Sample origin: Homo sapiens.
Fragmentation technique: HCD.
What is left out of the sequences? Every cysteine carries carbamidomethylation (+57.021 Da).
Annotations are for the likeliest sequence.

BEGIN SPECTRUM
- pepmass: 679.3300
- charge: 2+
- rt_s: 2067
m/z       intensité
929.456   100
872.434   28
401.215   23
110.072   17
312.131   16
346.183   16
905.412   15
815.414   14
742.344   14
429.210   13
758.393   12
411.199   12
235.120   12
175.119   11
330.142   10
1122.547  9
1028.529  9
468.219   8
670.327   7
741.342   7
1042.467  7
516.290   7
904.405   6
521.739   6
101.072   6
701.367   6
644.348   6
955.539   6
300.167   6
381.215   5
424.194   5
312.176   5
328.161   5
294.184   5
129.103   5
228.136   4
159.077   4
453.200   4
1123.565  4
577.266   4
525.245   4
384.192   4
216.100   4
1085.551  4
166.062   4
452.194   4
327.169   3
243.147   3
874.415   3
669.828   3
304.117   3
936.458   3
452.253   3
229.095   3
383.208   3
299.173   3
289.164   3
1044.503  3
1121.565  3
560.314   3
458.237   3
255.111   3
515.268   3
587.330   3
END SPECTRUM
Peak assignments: 175.119 y1 +R; 289.164 y3 +GG; 346.183 y4 +G; 516.290 y6 +GI; 587.330 y7 +A; 644.348 y8 +G; 701.367 y9 +G; 758.393 y10 +G; 815.414 y11 +G; 872.434 y12 +G; 929.456 y13 +G; 1028.529 y14 +V; 1085.551 y15 +G; 159.077 b2 +TG; 216.100 b3 +G; 330.142 b5 +GG; 429.210 b6 +V; 255.111 b4-H2O; 312.131 b5-H2O; 411.199 b6-H2O; 468.219 b7-H2O; 525.245 b8-H2O; 401.215 a6; 670.327 precursor-H2O++; 228.136 int. GIG; 229.095 int. GGGG; 299.173 int. GAGI
Ranked matches:
1) TGGGGVGGGGGGAGIGGGR - 99%
Modified residues: none; Monoisotopic mass: 1356.6494 Da; Bonds covered: 15 of 18; Protein: Atrial natriuretic peptide receptor 3 (NPR3, P17342); Protein positions: 24-42; Organism: Homo sapiens; Observed mass: 1356.645 Da